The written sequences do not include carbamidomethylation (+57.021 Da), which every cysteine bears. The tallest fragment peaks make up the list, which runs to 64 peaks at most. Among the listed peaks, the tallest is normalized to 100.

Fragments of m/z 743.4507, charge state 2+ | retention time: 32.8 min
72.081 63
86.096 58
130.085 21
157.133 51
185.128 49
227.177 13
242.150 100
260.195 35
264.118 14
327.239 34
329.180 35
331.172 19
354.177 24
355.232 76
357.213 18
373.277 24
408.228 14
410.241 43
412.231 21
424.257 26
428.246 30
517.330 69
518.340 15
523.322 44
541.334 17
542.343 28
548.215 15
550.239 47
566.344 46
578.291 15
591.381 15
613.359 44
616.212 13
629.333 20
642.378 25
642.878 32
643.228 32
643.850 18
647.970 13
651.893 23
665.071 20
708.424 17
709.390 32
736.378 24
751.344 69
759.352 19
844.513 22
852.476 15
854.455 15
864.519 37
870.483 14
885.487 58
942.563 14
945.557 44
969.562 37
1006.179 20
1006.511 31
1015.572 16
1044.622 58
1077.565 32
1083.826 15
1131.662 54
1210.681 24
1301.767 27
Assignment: IAKDLTTILTQLR 0.90
Modified residues: none
Chemical formula: C66H120N18O20
Theoretical neutral mass: 1484.8926 Da
Error: -3.9 ppm
Matched intensity: 25%
Bond coverage: 4 of 12
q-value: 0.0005
Protein match: Spectrin repeat containing nuclear envelope protein 1 (SYNE1, F6RHE9)
Observed mass: 1484.887 Da
Order taken from the database: I1-A2, K3-D4, T7-R13
Annotation:
mz,ion
86.096,imm(L/I)
157.133,a2
185.128,b2
357.213,internal KDL
410.241,b4-H2O
428.246,b4
523.322,b5-H2O
541.334,b5
613.359,y5-NH3
642.378,b6
642.878,y11-NH3²⁺
844.513,y7
945.557,y8
1301.767,y11

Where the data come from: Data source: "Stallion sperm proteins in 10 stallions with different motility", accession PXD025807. The sample was prepared from Equus caballus. Sample conditions: material: spermatozoa; method: reversed-phase UHPLC, positive ESI, Q-TOF, auto MS/MS, label-free. Protein digestion was performed with trypsin. Which fragmentation method? CID.